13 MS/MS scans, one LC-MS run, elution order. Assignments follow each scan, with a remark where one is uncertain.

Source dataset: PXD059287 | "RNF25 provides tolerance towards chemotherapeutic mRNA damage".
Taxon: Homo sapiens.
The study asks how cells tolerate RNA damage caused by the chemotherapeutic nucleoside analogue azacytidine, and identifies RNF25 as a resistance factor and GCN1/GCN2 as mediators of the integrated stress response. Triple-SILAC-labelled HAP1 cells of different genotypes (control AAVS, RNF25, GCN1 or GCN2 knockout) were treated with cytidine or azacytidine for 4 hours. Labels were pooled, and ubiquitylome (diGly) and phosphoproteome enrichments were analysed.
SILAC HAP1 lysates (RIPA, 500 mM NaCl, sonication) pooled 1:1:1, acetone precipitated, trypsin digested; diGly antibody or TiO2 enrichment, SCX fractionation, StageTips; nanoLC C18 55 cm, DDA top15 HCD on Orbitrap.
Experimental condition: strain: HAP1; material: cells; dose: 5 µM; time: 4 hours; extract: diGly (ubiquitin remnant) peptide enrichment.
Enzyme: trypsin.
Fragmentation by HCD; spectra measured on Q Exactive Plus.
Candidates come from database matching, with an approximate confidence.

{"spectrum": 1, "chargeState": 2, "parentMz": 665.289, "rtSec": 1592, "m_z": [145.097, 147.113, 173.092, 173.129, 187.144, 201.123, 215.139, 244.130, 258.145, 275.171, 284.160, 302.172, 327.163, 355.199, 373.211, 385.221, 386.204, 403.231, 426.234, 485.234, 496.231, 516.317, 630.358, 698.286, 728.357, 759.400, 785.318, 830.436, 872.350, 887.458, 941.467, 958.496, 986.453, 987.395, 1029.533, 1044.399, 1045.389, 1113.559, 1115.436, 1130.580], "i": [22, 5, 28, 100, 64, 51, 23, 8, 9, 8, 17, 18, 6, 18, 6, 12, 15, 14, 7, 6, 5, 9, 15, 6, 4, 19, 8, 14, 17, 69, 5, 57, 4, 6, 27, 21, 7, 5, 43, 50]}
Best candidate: TLAGDSSSDC[+125.0477]SR[+6.0201]
Chance of being right: 0.90
Marked peaks:
  496.23 y3
  698.29 y5
  785.32 y6
  872.35 y7
  1044.40 y9
  1115.44 y10
  215.14 b2
  187.14 a2

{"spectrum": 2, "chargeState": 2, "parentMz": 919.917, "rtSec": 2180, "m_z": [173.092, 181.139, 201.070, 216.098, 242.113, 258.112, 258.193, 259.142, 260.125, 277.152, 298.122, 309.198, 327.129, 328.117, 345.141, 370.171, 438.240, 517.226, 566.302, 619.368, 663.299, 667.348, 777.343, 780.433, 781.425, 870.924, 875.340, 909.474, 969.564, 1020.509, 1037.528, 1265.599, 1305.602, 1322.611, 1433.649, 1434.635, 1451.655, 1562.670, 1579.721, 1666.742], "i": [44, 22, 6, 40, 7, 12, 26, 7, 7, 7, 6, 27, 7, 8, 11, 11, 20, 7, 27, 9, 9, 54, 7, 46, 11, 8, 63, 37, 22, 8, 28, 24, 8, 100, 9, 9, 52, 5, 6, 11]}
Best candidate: TASQEGC[+125.0477]QELTQEQR[+6.0201]
Chance of being right: 0.90
Marked peaks:
  181.14 y1
  309.20 y2
  438.24 y3
  566.30 y4
  667.35 y5
  780.43 y6
  909.47 y7
  1037.53 y8
  1265.60 y9
  1322.61 y10
  1451.66 y11
  1579.72 y12
  1666.74 y13
  173.09 b2
  260.13 b3
  517.23 b5
  1020.51 y8-NH3
  1433.65 y11-H2O
  1434.64 y11-NH3
  242.11 b3-H2O
  370.17 b4-H2O
  216.10 internal-SQ
  327.13 internal-SQE-H2O
  345.14 internal-SQE

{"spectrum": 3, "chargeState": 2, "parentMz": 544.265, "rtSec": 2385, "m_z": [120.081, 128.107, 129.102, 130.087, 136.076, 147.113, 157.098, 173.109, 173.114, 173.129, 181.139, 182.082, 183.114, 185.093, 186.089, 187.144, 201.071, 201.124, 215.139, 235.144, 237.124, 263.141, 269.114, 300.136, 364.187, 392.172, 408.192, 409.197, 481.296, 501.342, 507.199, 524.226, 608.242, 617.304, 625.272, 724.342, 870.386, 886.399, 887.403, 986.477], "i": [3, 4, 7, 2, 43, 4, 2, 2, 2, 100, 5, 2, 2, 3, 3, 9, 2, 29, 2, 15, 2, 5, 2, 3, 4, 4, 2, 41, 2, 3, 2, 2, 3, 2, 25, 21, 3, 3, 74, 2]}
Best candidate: TVYVTDC[+125.0477]R[+6.0201]
Chance of being right: 0.90
Marked peaks:
  181.14 y1
  409.20 y2
  524.23 y3
  625.27 y4
  724.34 y5
  887.40 y6
  986.48 y7
  201.12 b2
  364.19 b3
  392.17 y2-NH3
  507.20 y3-NH3
  608.24 y4-NH3
  870.39 y6-NH3
  183.11 b2-H2O
  173.13 a2
  235.14 internal-VY-CO
  263.14 internal-VY
  136.08 immonium Y

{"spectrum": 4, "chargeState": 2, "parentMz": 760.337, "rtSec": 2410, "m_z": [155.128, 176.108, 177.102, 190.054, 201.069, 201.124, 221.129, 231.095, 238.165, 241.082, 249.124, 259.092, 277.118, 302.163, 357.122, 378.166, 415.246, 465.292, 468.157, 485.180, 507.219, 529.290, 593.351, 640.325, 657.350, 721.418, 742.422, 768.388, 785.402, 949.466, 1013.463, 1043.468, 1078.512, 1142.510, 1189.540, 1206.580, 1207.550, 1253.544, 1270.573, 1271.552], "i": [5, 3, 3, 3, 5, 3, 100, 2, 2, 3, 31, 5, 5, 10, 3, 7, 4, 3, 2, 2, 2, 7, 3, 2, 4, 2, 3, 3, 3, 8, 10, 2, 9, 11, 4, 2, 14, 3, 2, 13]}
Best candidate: TFEEC[+125.0477]QQNLM[+15.9949]K[+8.0142]
Chance of being right: 0.90
Marked peaks:
  155.13 y1
  302.16 y2
  415.25 y3
  529.29 y4
  657.35 y5
  785.40 y6
  1013.46 y7
  1142.51 y8
  1271.55 y9
  249.12 b2
  378.17 b3
  238.17 y2-CH4SO
  465.29 y4-CH4SO
  593.35 y5-CH4SO
  640.33 y5-NH3
  768.39 y6-NH3
  949.47 y7-CH4SO
  1078.51 y8-CH4SO
  1207.55 y9-CH4SO
  1253.54 y9-H2O
  221.13 a2
  241.08 internal-EE-H2O
  259.09 internal-EE
  277.12 internal-FE
  357.12 internal-C[+125.0477]Q
  485.18 internal-C[+125.0477]QQ

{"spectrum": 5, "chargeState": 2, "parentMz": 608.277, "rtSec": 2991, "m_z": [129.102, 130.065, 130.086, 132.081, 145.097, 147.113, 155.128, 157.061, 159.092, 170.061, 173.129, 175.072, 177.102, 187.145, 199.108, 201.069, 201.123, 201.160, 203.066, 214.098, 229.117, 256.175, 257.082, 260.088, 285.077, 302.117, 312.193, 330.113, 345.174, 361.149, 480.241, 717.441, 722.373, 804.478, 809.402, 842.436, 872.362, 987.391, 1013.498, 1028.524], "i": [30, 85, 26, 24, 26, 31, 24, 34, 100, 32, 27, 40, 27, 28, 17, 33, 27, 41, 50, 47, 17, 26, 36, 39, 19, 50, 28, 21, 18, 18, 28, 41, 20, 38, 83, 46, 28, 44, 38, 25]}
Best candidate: SDGFSIETC[+125.0477]K[+4.0251]
Chance of being right: 0.65
Lower-ranked matches: something else, 0.35
Marked peaks:
  480.24 y3
  722.37 y5
  809.40 y6
  1013.50 y8
  203.07 b2
  260.09 b3
  175.07 a2

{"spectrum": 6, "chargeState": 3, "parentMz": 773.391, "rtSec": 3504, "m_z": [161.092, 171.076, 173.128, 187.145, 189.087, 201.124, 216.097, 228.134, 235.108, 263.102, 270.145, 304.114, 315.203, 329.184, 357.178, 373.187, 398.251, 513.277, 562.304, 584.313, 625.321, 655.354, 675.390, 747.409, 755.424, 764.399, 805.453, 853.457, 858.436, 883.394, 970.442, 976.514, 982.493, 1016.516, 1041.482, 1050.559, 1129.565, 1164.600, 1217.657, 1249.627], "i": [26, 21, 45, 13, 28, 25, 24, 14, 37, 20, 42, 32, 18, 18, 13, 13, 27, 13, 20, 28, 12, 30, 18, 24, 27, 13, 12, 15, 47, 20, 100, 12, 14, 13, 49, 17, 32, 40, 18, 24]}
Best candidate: STVSLDPK[+8.0142]DVNLASC[+125.0477]AADGSVK[+8.0142]
Chance of being right: 0.90
Marked peaks:
  398.25 y4
  513.28 y5
  584.31 y6
  655.35 y7
  970.44 y9
  1041.48 y10
  858.44 y16++
  189.09 b2
  1050.56 b10
  1164.60 b11
  171.08 b2-H2O
  270.15 b3-H2O
  357.18 b4-H2O
  161.09 a2
  173.13 internal-TV-CO
  201.12 internal-TV
  228.13 internal-NL
  675.39 internal-PK[+8.0142]DVNL

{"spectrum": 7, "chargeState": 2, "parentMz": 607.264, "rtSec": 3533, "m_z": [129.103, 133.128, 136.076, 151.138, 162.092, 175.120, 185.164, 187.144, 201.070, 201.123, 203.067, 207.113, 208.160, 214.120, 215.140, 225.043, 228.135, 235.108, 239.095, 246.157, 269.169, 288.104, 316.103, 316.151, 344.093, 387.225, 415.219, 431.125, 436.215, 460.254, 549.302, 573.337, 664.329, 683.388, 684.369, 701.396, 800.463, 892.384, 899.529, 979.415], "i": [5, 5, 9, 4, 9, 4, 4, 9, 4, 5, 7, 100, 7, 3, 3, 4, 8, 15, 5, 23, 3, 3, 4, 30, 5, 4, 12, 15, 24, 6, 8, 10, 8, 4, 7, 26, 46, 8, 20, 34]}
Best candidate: SFSC[+125.0477]DIC[+125.0477]GK[+4.0251]
Chance of being right: 0.90
Marked peaks:
  151.14 y1
  208.16 y2
  436.22 y3
  549.30 y4
  664.33 y5
  892.38 y6
  979.42 y7
  235.11 b2
  133.13 y1-H2O
  207.11 a2
  344.09 internal-C[+125.0477]D
  431.13 internal-SC[+125.0477]D

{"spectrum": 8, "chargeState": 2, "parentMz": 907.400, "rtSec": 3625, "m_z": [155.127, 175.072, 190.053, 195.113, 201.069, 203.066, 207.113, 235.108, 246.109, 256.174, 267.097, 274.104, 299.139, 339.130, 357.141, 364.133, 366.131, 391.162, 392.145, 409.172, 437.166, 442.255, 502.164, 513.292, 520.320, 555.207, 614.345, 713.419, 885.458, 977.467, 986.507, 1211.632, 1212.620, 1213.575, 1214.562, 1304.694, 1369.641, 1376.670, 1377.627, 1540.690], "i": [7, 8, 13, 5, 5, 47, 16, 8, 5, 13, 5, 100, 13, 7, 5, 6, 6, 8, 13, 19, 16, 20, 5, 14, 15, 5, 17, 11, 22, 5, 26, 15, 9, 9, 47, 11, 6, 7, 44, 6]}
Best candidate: SDAYYC[+125.0477]TGDVTAWTK[+8.0142]
Chance of being right: 0.90
Marked peaks:
  155.13 y1
  256.17 y2
  442.26 y3
  513.29 y4
  614.35 y5
  885.46 y8
  986.51 y9
  1214.56 y10
  1377.63 y11
  1540.69 y12
  203.07 b2
  274.10 b3
  437.17 b4
  175.07 a2
  246.11 a3
  409.17 a4
  207.11 internal-AY-CO
  235.11 internal-AY
  502.16 internal-C[+125.0477]TGD

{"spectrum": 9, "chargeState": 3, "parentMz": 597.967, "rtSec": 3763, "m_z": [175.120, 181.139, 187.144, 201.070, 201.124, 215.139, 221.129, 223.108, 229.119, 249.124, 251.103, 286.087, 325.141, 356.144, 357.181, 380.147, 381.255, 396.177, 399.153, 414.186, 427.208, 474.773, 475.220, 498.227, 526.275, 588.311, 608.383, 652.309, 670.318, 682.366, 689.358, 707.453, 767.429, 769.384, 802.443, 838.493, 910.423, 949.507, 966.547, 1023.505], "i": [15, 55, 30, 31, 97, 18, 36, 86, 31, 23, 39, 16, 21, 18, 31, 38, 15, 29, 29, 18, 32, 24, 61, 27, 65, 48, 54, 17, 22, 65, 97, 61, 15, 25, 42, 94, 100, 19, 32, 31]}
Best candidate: TAGPQSQVLC[+125.0477]GVVMDR[+6.0201]
Chance of being right: 0.90
Marked peaks:
  181.14 y1
  427.21 y3
  526.28 y4
  682.37 y6
  910.42 y7
  1023.51 y8
  670.32 b7
  769.38 b8
  652.31 b7-H2O

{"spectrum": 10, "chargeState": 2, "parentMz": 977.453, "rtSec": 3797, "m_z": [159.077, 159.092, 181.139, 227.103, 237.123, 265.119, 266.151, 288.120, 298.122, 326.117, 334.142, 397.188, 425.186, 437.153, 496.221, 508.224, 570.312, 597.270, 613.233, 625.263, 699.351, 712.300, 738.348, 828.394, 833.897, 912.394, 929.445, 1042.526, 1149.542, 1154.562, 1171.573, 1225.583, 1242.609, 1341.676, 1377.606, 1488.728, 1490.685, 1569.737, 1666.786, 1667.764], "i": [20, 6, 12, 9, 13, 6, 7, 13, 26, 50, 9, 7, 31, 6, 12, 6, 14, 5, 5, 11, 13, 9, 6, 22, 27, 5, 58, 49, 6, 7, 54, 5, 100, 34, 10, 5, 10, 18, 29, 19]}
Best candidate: TGEPC[+125.0477]VAELTEENFQR[+6.0201]
Chance of being right: 0.90
Marked peaks:
  181.14 y1
  570.31 y4
  699.35 y5
  828.39 y6
  929.45 y7
  1042.53 y8
  1171.57 y9
  1242.61 y10
  1341.68 y11
  1569.74 y12
  1666.79 y13
  833.90 y13++
  159.08 b2
  288.12 b3
  613.23 b5
  712.30 b6
  1225.58 y10-NH3
  227.10 internal-EP
  298.12 internal-PC[+125.0477]-CO
  326.12 internal-PC[+125.0477]
  425.19 internal-PC[+125.0477]V
  496.22 internal-PC[+125.0477]VA
  625.26 internal-PC[+125.0477]VAE
  738.35 internal-PC[+125.0477]VAEL

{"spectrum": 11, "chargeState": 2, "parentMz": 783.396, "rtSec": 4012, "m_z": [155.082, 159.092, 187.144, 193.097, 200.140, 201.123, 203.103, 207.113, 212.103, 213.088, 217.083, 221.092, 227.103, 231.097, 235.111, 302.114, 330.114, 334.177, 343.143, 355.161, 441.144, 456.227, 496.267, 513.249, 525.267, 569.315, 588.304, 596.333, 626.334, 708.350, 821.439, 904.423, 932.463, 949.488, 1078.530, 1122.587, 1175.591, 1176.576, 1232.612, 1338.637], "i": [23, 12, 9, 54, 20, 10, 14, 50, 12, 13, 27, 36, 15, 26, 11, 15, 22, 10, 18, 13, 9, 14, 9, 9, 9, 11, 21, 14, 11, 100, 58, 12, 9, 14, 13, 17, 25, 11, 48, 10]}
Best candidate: GYLGPEQLPDC[+125.0477]LK[+8.0142]
Chance of being right: 0.90
Marked peaks:
  496.27 y3
  708.35 y5
  821.44 y6
  949.49 y7
  1078.53 y8
  1175.59 y9
  588.30 y9++
  1232.61 y10
  221.09 b2
  334.18 b3
  932.46 y7-NH3
  193.10 a2
  155.08 internal-GP
  213.09 internal-PD
  227.10 internal-PE
  355.16 internal-PEQ
  441.14 internal-PDC[+125.0477]

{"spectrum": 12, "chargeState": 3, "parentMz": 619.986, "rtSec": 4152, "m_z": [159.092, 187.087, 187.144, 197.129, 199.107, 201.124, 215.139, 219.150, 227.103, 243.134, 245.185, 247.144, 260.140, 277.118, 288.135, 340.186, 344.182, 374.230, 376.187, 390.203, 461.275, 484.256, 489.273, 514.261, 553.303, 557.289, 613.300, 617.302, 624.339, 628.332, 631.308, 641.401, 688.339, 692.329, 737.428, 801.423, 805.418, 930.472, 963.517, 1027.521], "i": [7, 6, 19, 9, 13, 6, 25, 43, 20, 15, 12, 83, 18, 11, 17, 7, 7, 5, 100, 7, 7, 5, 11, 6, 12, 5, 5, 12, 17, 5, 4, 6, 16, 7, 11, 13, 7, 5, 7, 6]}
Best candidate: TWTLELSPELASM(ox)TTR(+6)
Chance of being right: 0.90
Mods: oxidation on M13 and a heavy SILAC label on R16
Molecular formula: C74[13C]6H130N20O28S
Monoisotopic mass: 1856.9285 Da
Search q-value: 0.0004
Marked peaks:
  617.30 y5
  688.34 y6
  801.42 y7
  930.47 y8
  1027.52 y9
  514.26 y9++
  288.14 b2
  631.31 b5
  553.30 y5-CH4SO
  624.34 y6-CH4SO
  737.43 y7-CH4SO
  963.52 y9-CH4SO
  484.26 b4-H2O
  613.30 b5-H2O
  260.14 a2
  159.09 immonium W

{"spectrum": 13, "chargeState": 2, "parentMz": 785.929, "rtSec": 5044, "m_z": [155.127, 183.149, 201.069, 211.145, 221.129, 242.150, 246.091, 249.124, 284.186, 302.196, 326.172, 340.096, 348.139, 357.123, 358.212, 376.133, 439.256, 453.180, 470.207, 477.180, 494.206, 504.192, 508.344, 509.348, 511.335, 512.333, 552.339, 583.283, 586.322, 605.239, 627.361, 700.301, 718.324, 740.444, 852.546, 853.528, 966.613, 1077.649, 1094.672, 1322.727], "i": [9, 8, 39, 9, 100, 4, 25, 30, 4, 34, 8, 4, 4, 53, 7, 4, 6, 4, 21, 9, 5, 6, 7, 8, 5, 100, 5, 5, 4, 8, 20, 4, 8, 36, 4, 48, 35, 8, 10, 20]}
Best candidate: TFC[+125.0477]QLILDPIFK[+8.0142]
Chance of being right: 0.90
Marked peaks:
  155.13 y1
  302.20 y2
  512.33 y4
  627.36 y5
  740.44 y6
  853.53 y7
  966.61 y8
  1094.67 y9
  1322.73 y10
  249.12 b2
  477.18 b3
  605.24 b4
  718.32 b5
  284.19 y2-H2O
  1077.65 y9-NH3
  221.13 a2
  183.15 internal-PI-CO
  211.15 internal-PI
  242.15 internal-QL
  326.17 internal-LDP
  348.14 internal-FC[+125.0477]-CO
  357.12 internal-C[+125.0477]Q
  358.21 internal-PIF
  376.13 internal-FC[+125.0477]
  439.26 internal-ILDP
  470.21 internal-C[+125.0477]QL
  504.19 internal-FC[+125.0477]Q